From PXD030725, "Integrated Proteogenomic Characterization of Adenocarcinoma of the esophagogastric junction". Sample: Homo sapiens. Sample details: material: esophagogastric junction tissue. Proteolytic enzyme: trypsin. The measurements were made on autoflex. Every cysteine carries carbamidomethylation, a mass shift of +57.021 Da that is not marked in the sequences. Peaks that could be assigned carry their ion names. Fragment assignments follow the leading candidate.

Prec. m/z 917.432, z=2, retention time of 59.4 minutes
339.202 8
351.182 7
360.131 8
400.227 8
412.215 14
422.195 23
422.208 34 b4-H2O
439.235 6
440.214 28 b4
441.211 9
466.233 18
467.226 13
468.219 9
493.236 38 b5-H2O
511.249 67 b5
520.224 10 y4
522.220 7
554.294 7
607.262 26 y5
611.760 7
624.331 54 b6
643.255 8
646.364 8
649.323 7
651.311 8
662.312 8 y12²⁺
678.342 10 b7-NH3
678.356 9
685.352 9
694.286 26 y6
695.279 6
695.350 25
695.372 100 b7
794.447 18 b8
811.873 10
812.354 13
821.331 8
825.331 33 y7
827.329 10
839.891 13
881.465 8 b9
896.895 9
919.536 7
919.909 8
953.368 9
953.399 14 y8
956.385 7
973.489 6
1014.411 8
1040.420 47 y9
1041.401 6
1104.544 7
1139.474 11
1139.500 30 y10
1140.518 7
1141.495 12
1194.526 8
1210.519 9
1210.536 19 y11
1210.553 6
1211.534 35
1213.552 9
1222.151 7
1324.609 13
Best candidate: (pyro)-QLNTAIAVSQMSSGQCR
Est. probability: 99%
Alternatives: n/a
Mods: cyclisation to pyroglutamate on the N-terminus
Explained intensity: 55%
Source protein: Huntingtin-interacting protein 1-related protein (HIP1R, O75146)
Protein positions: 196-212
Taxon: Homo sapiens
Measured neutral mass: 1832.849 Da
Residues the ladder does not order: Q1-T4, G14-R17